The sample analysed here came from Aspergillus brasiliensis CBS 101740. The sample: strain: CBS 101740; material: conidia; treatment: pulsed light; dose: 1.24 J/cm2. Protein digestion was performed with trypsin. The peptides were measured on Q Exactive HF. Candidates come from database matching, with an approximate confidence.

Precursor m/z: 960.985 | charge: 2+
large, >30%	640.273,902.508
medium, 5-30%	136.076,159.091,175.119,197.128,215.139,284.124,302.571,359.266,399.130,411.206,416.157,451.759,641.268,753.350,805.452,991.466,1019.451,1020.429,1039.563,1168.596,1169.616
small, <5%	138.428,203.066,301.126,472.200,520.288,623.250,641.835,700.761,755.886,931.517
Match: [-17.0265]-QLWNDLEHPPISYLGR
Reliability: probable, 90%
Chemical formula: C89H129N23O25
Source protein: linoleate 8R-lipoxygenase (ASPBRDRAFT_127895, A0A1L9UH05)
Precursor neutral mass: 1919.955 Da
Fragment ions: 136.076 (Imm-Y), 159.091 (Imm-W), 175.119 (y1), 197.128 (a2), 411.206 (b3), 416.157 (internal WND), 451.759 (y8++), 472.200 (internal NDLE), 520.288 (y9++), 623.250 (b5-NH3), 640.273 (b5), 753.350 (b6), 755.886 (y13++), 805.452 (y7), 902.508 (y8), 991.466 (a8), 1019.451 (b8), 1039.563 (y9), 1168.596 (y10)